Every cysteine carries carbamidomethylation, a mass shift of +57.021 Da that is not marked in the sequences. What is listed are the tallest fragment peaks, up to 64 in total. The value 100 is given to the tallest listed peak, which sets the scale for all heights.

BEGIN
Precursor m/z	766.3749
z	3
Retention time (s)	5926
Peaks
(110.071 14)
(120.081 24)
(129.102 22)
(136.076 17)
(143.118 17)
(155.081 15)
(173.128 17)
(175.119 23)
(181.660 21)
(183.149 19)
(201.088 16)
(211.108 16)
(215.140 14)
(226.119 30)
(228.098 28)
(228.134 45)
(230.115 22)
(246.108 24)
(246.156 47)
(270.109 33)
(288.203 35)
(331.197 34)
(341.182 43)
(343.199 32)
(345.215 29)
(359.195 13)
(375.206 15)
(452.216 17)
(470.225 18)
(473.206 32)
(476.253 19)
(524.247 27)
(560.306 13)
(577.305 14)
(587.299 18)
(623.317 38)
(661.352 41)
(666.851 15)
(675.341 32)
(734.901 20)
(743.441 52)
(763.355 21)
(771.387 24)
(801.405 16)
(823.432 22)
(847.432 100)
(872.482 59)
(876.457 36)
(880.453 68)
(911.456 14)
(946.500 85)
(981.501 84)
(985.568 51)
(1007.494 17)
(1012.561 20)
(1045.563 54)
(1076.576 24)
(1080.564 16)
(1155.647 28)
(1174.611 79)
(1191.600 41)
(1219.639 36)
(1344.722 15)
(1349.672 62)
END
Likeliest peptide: VQFTPDLM[Oxidation]PGDVTGSLVYDAR [high, 99%]
Modifications: oxidation on M8 | Molecular formula: C101H157N25O34S | Calculated mass: 2296.1045 Da | Backbone bonds with an ion: 12 of 20 | Organism: Mycobacterium tuberculosis | Measured neutral mass: 2296.103 Da | Residues whose order the peaks leave open: V1-Q2, P5-M8, P9-D11, S15-L16, Y18-D19
Annotation: 175.119 [y1]; 246.156 [y2]; 524.247 [y4]; 623.317 [y5]; 823.432 [y7]; 880.453 [y8]; 981.501 [y9]; 1080.564 [y10]; 1349.672 [y13]; 675.341 [y13^2]; 228.134 [b2]; 375.206 [b3]; 476.253 [b4]; 211.108 [b2-NH3]; 228.098 [internal-TGS-H2O]; 246.108 [internal-TGS]; 270.109 [internal-PGD]; 359.195 [internal-TGSL]; 470.225 [internal-PGDVT]; 473.206 [internal-PDLM[Oxidation]]; 120.081 [immonium F]; 136.076 [immonium Y]
Likely co-fragmented peptide: AEISM[Oxidation]LEGAVLDIR (2+, m/z 766.90): 201.088 [b2]; 288.203 [y2]; 743.441 [y7]; 872.482 [y8]; 985.568 [y9]; 1219.639 [y11]

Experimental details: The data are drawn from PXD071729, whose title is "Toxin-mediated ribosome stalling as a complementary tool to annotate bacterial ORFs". The biological source of the sample is Mycobacterium tuberculosis H37Rv. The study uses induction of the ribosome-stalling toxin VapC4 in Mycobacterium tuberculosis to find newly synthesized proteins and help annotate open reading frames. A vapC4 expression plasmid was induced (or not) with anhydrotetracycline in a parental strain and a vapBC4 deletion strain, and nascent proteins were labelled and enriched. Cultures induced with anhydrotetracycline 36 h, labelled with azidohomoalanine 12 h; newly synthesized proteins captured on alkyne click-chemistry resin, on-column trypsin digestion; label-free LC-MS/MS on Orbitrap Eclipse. The protease here was trypsin. Mass spectrometer: Orbitrap Eclipse.